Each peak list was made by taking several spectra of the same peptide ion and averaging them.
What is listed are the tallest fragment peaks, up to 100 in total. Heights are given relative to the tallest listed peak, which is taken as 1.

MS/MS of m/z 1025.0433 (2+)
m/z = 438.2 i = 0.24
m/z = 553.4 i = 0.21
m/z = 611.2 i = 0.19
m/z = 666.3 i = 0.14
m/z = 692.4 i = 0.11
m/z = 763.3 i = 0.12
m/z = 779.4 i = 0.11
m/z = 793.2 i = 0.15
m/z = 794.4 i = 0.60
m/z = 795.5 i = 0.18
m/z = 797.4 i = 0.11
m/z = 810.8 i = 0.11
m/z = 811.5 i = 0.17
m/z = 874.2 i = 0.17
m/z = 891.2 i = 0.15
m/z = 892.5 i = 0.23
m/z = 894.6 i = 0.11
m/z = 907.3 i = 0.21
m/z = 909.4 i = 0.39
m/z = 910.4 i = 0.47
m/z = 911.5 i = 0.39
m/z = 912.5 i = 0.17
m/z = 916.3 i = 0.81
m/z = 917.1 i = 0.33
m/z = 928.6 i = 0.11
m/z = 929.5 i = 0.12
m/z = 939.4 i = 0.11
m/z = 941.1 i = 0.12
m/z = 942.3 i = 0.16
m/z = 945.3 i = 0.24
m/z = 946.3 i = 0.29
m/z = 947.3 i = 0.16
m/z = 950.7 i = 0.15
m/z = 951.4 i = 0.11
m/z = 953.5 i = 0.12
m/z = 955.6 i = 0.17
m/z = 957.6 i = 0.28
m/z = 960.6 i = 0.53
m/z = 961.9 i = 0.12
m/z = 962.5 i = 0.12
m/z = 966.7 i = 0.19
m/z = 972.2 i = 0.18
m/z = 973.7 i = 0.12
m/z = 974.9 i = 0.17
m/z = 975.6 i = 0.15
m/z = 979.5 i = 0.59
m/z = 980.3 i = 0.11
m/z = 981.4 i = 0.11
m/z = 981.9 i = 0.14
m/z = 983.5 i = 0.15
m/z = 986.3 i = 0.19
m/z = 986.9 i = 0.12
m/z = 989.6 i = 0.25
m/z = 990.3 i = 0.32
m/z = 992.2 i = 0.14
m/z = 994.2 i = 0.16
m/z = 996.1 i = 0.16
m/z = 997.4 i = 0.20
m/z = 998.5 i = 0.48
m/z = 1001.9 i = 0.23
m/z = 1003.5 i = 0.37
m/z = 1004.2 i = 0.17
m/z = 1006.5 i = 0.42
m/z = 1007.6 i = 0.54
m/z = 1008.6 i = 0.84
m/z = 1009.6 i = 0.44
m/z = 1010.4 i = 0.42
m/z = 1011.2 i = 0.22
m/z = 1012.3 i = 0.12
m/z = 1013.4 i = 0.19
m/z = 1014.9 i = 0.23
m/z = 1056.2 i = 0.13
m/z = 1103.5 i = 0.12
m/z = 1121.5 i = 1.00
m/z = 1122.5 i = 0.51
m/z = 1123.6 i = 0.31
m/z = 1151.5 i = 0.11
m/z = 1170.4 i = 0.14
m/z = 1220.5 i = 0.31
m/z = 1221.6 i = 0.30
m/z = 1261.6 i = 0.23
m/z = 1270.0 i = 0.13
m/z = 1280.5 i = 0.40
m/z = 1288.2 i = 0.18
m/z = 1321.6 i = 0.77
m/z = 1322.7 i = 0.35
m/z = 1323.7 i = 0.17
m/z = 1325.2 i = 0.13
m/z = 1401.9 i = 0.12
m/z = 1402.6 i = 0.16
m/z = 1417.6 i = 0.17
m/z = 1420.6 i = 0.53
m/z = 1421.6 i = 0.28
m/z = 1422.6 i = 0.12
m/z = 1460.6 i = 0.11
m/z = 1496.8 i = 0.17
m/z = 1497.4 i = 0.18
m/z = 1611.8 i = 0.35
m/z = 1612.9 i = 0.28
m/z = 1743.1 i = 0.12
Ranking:
1. MSPLSIVTVLVDKIDMC(cam)K (very high, 99%)
Mods: carbamidomethylation on C17; Molecular formula: C89H157N21O27S3; Monoisotopic mass: 2048.0720 Da; Matched intensity: 38%; Bonds covered: 11 of 17
Ions assigned: 438.2 = y3, 666.3 = y5, 794.4 = y6, 909.4 = y7, 1008.6 = y8, 1121.5 = y9, 1220.5 = y10, 1321.6 = y11, 1420.6 = y12, 916.3 = y16^2+, 928.6 = b9, 1496.8 = b14, 1611.8 = b15, 1103.5 = y9-H2O, 611.2 = b6-H2O, 910.4 = b9-H2O, 795.5 = y6 13C, 1009.6 = y8 13C, 1122.5 = y9 13C, 1221.6 = y10 13C, 1322.7 = y11 13C, 1421.6 = y12 13C, 1612.9 = b15 13C

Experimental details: Sample origin: Rattus norvegicus. MS2 fragmentation method: CID. Fragment tolerance: 0.5 m/z.